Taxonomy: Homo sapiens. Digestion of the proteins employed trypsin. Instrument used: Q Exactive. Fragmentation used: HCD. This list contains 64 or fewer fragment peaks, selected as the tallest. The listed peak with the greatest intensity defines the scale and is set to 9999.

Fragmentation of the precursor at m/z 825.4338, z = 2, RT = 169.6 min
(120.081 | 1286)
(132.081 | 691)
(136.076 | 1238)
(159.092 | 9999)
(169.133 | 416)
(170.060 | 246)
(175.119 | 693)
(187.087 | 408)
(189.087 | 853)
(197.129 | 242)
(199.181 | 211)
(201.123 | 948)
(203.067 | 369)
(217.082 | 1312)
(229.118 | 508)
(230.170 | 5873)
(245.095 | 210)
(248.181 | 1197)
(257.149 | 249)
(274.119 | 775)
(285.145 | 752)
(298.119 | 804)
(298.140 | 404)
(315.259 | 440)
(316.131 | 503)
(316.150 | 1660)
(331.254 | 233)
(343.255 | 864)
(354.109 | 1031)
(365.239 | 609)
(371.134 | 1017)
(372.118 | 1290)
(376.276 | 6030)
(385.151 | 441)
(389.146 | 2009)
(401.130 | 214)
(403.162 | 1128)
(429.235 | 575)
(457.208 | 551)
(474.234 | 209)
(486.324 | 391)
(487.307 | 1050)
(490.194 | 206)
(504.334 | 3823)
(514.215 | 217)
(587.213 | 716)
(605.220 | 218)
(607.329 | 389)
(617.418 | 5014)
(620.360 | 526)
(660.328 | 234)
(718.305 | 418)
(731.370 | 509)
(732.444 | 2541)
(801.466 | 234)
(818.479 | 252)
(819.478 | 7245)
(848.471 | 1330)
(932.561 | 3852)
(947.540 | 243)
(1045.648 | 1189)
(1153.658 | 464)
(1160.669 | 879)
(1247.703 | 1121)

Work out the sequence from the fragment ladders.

The 2+ precursor ion, m/z 825.4338, has neutral mass 1648.853 Da.

y series (read from the C-terminus; start 19.018, water plus a proton):
y1 376.276: +357.258 = K(+229.16)
y2 504.334: +128.058 = Q
y3 617.418: +113.084 = L/I
y4 732.444: +115.026 = D
y5 819.478: +87.034 = S
y6 932.561: +113.083 = L/I
y7 1045.648: +113.087 = L/I
y8 1160.669: +115.021 = D
y9 1247.703: +87.034 = S
Interval from the last y ion to the full peptide (MH+): 402.16 = an unresolved gap

Reading the b ions from the N-terminus, with a proton (1.007) as the start:
b2 217.082: +216.075 = a gap that may be D + T, or E + S (this step gives no order)
b3 403.162: +186.080 = W
b4 490.194: +87.032 = S
b5 605.220: +115.026 = D
b6 718.305: +113.085 = L/I

Reading, N- to C-terminus: [gap 216.075]WSDLLSDLQK[TMT6plex] (unresolved stretches are given as masses). Mass does not tell L from I, so L stands for either.

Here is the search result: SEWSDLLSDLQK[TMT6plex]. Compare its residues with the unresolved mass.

- SE: calculated 216.075, observed 216.075
Peptide mass: 1648.851 Da (calculated).

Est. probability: 99%
Peak annotations: W immonium (159.092); a2 (189.087); int. LS (201.123); int. SD (203.067); b2 (217.082); int. DL (229.118); intact tag (230.170); int. WS (274.119); int. EW-H2O (298.119); int. SDL-H2O (298.140); int. EW (316.131); int. SDL (316.150); int. WSD-H2O (371.134); y1 (376.276); b3-H2O (385.151); int. WSD (389.146); b3 (403.162); int. SDLL (429.235); y2-H2O (486.324); y2-NH3 (487.307); b4 (490.194); y2 (504.334); b5-H2O (587.213); b5 (605.220); y3 (617.418); b6 (718.305); y4 (732.444); y5-H2O (801.466); y5 (819.478); y6 (932.561); y7 (1045.648); y8 (1160.669); y9 (1247.703)